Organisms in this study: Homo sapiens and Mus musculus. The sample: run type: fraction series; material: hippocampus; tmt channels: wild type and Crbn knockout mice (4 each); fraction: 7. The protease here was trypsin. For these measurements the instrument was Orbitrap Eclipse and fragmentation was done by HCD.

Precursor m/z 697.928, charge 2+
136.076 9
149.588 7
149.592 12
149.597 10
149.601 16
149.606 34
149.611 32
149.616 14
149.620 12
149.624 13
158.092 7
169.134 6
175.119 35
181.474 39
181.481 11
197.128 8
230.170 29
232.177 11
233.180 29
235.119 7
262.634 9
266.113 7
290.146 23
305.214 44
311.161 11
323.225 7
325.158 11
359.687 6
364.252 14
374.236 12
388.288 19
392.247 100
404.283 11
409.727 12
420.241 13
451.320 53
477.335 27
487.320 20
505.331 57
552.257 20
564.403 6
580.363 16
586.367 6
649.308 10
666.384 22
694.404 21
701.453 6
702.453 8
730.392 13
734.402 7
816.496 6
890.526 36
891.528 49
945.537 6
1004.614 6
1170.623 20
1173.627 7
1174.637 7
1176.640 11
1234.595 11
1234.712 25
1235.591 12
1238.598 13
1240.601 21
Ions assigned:
  392.247 b_1
  505.331 b_2
  451.320 y_1
  305.214 intact tag
  890.526 y_5
  477.335 a_2
  694.404 y_3
  487.320 b_2-18
  580.363 y_2
  364.252 a_1
  701.453 b_4
First choice: [+304.2071]-SIPVNEK[+304.2071] - fairly confident, 95%
Modified residues: a TMTpro tag on the N-terminus and a TMTpro tag on K7
Formula: C50[13C]14H109N11[15N]4O18
Share of listed intensity explained: 34%
Bonds covered: 5 of 6
Neutral mass: 1393.841 Da
Order not fixed by the main ion series: P3-V4